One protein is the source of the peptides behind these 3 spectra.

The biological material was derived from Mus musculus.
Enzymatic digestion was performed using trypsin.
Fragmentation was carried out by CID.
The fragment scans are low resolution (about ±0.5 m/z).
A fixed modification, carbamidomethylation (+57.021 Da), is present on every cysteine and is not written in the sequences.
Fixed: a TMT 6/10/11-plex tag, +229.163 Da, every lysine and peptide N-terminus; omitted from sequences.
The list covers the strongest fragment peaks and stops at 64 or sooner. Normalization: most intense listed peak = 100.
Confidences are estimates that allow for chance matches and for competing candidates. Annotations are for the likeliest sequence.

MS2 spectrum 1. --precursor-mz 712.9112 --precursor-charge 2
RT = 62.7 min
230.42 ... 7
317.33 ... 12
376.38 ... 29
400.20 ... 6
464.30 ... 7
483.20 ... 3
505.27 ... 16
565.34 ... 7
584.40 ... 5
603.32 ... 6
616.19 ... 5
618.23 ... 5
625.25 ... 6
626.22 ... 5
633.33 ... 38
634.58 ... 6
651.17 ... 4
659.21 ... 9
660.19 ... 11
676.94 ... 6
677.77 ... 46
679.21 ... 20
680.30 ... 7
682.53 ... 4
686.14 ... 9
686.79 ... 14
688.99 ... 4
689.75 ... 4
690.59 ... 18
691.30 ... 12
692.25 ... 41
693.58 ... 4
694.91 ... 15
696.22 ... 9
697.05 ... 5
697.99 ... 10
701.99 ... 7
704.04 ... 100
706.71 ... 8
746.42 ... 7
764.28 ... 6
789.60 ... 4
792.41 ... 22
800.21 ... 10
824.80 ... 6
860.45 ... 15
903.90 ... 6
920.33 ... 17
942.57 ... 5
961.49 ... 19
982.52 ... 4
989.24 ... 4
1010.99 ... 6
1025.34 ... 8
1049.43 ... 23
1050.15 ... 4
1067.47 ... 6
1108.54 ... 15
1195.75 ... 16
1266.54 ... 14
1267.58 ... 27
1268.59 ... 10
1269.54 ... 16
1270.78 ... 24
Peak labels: 376.38 is y1; 505.27 is y2; 633.33 is y3; 746.42 is y4; 860.45 is y5; 961.49 is y6; 1108.54 is y7; 464.30 is b2; 565.34 is b3; 679.21 is b4; 792.41 is b5; 920.33 is b6; 1049.43 is b7; 704.04 is precursor-H2O²⁺; 680.30 is b4 iso1
Assignment: SFTNIQEK
Confidence: very strong
Close rivals: none found

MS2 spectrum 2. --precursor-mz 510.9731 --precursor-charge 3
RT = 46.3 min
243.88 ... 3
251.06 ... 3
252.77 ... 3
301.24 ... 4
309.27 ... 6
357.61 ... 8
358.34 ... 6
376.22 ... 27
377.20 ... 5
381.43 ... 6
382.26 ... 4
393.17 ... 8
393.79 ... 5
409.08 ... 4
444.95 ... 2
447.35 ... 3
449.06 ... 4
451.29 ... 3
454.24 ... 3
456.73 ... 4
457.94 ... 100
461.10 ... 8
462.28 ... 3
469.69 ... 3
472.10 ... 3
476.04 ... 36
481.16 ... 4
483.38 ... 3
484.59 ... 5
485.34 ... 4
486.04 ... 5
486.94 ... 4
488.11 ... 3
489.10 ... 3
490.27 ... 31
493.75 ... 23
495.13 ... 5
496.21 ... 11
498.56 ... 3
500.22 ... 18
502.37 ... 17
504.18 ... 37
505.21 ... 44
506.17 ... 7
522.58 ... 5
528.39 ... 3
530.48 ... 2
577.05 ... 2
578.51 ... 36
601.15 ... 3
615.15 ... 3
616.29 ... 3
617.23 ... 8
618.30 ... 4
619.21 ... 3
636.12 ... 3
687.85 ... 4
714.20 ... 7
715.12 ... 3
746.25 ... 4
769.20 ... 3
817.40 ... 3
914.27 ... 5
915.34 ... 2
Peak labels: 376.22 is y1; 504.18 is y2; 617.23 is y3; 746.25 is y4; 817.40 is y5; 454.24 is b2; 601.15 is b3; 714.20 is b4; 393.17 is b5²⁺; 914.27 is b6; 457.94 is b6²⁺; 578.51 is b8²⁺; 377.20 is y1 iso1; 618.30 is y3 iso1; 715.12 is b4 iso1; 915.34 is b6 iso1
Assignment: SHFLAEIQK
Confidence: very strong
Close rivals: none found

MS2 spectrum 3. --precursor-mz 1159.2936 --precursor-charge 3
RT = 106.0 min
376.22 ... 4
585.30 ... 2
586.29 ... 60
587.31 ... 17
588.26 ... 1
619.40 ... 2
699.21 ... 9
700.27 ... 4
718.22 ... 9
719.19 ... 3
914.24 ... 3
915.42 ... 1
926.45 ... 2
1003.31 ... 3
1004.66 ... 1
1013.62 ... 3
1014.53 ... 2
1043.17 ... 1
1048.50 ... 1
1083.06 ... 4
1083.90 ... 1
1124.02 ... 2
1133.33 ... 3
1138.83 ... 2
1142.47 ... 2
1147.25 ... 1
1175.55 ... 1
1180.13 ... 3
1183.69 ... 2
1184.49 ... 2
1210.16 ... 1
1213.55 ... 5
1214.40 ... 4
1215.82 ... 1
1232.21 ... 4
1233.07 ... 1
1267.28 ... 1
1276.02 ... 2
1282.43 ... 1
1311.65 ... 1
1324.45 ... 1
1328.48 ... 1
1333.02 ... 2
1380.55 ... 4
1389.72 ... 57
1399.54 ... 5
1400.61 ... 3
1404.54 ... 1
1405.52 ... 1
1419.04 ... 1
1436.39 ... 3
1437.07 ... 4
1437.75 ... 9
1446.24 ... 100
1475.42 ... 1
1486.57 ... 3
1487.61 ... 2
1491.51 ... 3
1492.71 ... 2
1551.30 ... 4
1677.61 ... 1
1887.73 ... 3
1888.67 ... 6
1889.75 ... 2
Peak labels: 376.22 is y1; 586.29 is y3; 699.21 is y4; 1013.62 is y7; 1183.69 is y9; 718.22 is b4; 914.24 is b6; 1213.55 is b9; 1399.54 is b11; 1486.57 is b12; 1887.73 is b16; 1083.06 is b18²⁺; 1232.21 is b21²⁺; 1333.02 is b23²⁺; 587.31 is y3 iso1; 719.19 is b4 iso1; 915.42 is b6 iso1; 1014.53 is y7 iso1; 1184.49 is y9 iso1; 1214.40 is b9 iso1; 1400.61 is b11 iso1; 1487.61 is b12 iso1
Assignment: FQNVPVEAVDASGCAINYQGLSNLLPLK
Confidence: very strong
Close rivals: none found

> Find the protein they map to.
Distal membrane-arm assembly complex protein 2 (Dmac2, Q9D7K5).

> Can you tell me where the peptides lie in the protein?
SFTNIQEK (73-80), SHFLAEIQK (113-121), FQNVPVEAVDASGCAINYQGLSNLLPLK (122-149).

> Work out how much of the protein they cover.
That is 45 of 258 residues, so 17%.